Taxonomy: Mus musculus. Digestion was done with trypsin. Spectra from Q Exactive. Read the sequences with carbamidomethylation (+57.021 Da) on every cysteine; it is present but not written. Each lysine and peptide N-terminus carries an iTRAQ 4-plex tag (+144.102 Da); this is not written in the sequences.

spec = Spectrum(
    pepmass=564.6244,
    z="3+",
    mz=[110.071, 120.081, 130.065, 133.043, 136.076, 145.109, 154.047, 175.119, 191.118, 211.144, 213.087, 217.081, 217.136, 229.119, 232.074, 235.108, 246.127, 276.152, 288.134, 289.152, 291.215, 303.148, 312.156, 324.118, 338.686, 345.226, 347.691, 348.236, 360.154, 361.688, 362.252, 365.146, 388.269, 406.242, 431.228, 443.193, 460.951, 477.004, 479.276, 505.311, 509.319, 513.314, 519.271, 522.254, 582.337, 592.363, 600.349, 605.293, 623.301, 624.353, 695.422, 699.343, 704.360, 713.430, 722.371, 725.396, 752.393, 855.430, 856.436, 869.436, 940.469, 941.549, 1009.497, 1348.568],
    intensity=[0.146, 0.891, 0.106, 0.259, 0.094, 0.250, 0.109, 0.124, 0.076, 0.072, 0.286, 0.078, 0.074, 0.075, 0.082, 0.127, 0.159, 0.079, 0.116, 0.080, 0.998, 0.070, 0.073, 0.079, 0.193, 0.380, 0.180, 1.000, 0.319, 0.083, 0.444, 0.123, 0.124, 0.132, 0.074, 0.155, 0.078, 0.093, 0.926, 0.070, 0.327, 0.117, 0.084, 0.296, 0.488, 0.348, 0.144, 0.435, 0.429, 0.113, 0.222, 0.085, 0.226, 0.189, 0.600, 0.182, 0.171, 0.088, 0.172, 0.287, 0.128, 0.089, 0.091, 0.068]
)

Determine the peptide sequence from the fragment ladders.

From precursor m/z 564.6244 and charge 3+, the neutral mass comes to 1690.851 Da.

y ladder, starting at 19.018 for water plus a proton, read from the C-terminus:
y1 291.215: +272.197 = K(+144.10)
y2 348.236: +57.021 = G
y3 479.276: +131.040 = M
y4 592.363: +113.087 = L/I
y5 752.393: +160.030 = C(+57.02)
Gap between the last y ion and the whole peptide (MH+): 939.47 = an open gap

Here is the b series, read from the N-terminus and starting from a proton (1.007):
b1 276.152: +275.145 = M with the terminal +144.10
b3 522.254: +246.102 = a gap consistent with M(+15.99) + V
b4 623.301: +101.047 = T
b5 722.371: +99.070 = V
b6 869.436: +147.065 = F
b7 940.469: +71.033 = A

These steps get as far as M[246.102 Da]TVFACLMGK, leaving the gaps open. L = Leu or Ile.

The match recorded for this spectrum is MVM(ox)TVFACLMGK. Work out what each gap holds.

246.102 = VM(ox) (calculated 246.104)
Its calculated mass is 1690.852 Da, and the precursor gives 1690.851.

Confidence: probable, 85%
Competing matches: M(ox)VMTVFACLMGK, outside chance, 15%
Annotated peaks for the first candidate: 120.081: imm F, 133.043: imm C(cam), 145.109: cleaved tag, 232.074: internal AC, 276.152: b1, 291.215: y1, 348.236: y2, 479.276: y3, 522.254: b3, 592.363: y4, 605.293: b4-H2O, 623.301: b4, 704.360: b5-H2O, 722.371: b5, 752.393: y5, 869.436: b6, 940.469: b7